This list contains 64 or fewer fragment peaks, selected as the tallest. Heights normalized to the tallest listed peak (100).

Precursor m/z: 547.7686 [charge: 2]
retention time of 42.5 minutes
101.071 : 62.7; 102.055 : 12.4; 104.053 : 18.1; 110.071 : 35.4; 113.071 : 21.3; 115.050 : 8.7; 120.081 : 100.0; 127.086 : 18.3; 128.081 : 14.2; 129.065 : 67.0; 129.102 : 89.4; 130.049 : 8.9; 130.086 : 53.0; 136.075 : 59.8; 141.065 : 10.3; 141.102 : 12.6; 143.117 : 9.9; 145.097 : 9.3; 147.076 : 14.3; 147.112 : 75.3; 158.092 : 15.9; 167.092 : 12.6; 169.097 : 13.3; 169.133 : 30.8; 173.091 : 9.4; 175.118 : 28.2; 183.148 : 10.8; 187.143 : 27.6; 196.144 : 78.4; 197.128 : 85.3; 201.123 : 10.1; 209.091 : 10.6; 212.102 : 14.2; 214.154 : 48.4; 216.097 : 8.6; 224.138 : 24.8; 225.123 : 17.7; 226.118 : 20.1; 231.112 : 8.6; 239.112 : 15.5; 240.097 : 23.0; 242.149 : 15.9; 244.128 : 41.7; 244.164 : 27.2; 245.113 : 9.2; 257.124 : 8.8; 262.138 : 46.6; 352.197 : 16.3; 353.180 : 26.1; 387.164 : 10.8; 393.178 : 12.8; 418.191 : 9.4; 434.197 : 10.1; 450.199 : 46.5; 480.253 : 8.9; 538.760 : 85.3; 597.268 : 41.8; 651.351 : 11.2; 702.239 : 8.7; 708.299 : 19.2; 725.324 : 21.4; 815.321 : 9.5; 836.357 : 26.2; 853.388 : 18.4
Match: QIQQFGMDK
How sure: 0.99
Competing matches: n/a
Mods: none; Molecular formula: C47H75N13O15S; Precursor error: +0.0 ppm; Matched intensity: 54%; Cleavages seen: 7 of 8; Neutral mass: 1093.523 Da
Annotation:
147.11: y1
262.14: y2
393.18: y3
450.20: y4
597.27: y5
725.32: y6
853.39: y7
242.15: b2
129.10: y1-H2O
130.09: y1-NH3
244.13: y2-H2O
245.11: y2-NH3
708.30: y6-NH3
836.36: y7-NH3
418.19: y7-H2O^2
224.14: b2-H2O
225.12: b2-NH3
352.20: b3-H2O
353.18: b3-NH3
480.25: b4-H2O
101.07: a1
214.15: a2
538.76: p-H2O^2
257.12: internal-QQ
104.05: imm. M
120.08: imm. F

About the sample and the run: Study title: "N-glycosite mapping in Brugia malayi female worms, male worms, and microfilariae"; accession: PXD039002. Taxon: Brugia malayi. Recorded for this sample: material: microfilariae; time: microfilariae; treatment: PNGase F deglycosylation in 18O water; extract: total tryptic peptides (no enrichment). Protein digestion was performed with trypsin. MS/MS on Q Exactive, fragmentation by HCD.